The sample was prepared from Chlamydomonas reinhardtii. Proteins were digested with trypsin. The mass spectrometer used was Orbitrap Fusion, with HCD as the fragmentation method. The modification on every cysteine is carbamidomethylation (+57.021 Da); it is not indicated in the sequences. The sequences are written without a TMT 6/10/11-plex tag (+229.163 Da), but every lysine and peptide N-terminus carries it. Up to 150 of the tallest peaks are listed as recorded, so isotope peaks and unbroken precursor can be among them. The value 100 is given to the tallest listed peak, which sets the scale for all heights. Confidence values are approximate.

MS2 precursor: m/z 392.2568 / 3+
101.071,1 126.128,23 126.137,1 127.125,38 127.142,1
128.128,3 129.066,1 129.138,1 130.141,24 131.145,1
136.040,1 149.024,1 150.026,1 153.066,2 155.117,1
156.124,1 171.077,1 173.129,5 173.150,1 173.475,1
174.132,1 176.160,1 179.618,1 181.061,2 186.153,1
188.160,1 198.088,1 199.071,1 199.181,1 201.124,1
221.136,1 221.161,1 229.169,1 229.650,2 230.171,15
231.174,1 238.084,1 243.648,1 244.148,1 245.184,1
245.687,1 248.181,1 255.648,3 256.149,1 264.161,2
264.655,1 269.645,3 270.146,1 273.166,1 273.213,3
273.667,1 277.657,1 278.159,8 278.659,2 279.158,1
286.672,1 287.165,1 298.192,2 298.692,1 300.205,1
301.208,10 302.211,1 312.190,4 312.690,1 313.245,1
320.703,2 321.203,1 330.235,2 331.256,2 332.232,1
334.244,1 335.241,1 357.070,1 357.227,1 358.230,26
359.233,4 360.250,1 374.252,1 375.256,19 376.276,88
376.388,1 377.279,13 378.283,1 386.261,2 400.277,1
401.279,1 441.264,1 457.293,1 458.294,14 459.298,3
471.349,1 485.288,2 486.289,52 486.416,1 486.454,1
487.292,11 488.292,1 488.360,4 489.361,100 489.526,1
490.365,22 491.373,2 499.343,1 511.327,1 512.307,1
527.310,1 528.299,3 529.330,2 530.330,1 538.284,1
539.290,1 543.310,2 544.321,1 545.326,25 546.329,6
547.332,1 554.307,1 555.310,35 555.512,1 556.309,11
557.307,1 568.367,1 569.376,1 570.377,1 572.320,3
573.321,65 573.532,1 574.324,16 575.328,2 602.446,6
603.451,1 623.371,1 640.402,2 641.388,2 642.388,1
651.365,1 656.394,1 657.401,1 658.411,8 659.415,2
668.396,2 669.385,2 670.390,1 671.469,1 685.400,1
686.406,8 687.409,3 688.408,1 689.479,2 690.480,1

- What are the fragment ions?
    101.071 immonium Q
  126.128 reporter ion
  126.137 reporter ion
  127.125 reporter ion
  128.128 reporter ion
  129.138 reporter ion
  130.141 reporter ion
  131.145 reporter ion
  173.129 SL-28 internal
  174.132 SL-28 internal 13C
  201.124 SL internal
  230.171 cleaved tag
  231.174 cleaved tag 13C
  245.184 y2^2
  245.687 y2^2 13C
  273.213 a1
  301.208 b1
  302.211 b1 13C
  330.235 a2
  358.230 b2
  359.233 b2 13C
  376.276 y1
  377.279 y1 13C
  378.283 y1 13C2
  458.294 a3
  459.298 a3 13C
  471.349 y2-18
  486.289 b3
  487.292 b3 13C
  488.292 b3 13C2
  489.361 y2
  490.365 y2 13C
  545.326 a4
  546.329 a4 13C
  547.332 a4 13C2
  555.310 b4-18
  556.309 b4-18 13C
  557.307 b4-18 13C2
  573.321 b4
  574.324 b4 13C
  575.328 b4 13C2
  602.446 y3
  603.451 y3 13C
  658.411 a5
  659.415 a5 13C
  668.396 b5-18
  671.469 y4-18
  686.406 b5
  687.409 b5 13C
  688.408 b5 13C2
  689.479 y4
  690.480 y4 13C

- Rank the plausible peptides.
  AGQSLLK
Probability correct: 99%

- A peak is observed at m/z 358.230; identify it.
  Identity of m/z 358.230: b2 - the first 2 residues (AG), charge 1+.

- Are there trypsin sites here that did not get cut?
  No.

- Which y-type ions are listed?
  y1, y2, y3 and y4.

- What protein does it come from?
  Uncharacterized protein (CHLRE_09g392867v5, A0A2K3DCH9), residues 2333 to 2339 (shared; other genes: 1).